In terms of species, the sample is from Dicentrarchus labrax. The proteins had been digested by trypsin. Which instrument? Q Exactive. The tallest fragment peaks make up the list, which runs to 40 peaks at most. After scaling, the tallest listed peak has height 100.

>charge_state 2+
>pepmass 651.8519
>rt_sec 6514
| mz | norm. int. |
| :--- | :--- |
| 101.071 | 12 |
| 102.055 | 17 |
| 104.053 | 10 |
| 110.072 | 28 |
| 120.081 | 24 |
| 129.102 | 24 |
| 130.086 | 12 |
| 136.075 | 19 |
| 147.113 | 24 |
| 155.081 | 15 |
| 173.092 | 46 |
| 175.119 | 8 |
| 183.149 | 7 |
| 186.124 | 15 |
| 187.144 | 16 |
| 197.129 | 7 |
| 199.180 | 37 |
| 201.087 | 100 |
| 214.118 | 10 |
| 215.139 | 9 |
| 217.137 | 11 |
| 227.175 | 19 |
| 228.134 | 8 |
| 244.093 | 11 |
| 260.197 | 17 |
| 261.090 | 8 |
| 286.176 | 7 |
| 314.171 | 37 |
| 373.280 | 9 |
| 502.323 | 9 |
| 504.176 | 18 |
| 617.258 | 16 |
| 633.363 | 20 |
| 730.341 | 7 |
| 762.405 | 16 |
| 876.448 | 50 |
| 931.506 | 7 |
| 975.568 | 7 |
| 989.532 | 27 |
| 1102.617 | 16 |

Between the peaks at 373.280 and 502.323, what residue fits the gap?
Subtraction gives 129.043, which matches the residue mass of glutamate (E) (129.043).

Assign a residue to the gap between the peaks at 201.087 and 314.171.
The distance between the peaks is 113.084, which fits the residue mass of leucine or isoleucine (L/I), 113.084.

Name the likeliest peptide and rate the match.
AELLNEMEILK (0.99)

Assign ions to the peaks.
E immonium = 102.055, M immonium = 104.053, y1-H2O = 129.102, y1-NH3 = 130.086, y1 = 147.113, a2 = 173.092, int(LL-CO) = 199.180, b2 = 201.087, int(LL) = 227.175, int(LN) = 228.134, int(NE) = 244.093, y2 = 260.197, int(EM) = 261.090, a3 = 286.176, b3 = 314.171, y3 = 373.280, y4 = 502.323, int(NEME) = 504.176, y5 = 633.363, y6 = 762.405, y7 = 876.448, y8 = 989.532, y9 = 1102.617

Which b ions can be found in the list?
b2 and b3.

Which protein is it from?
Microtubule-associated protein RP/EB family member 1 (mapre1b, A0A8C4EEX5), residues 188 to 198.

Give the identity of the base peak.
It is b2 at m/z 201.087: the first 2 residues (AE), charge 1+.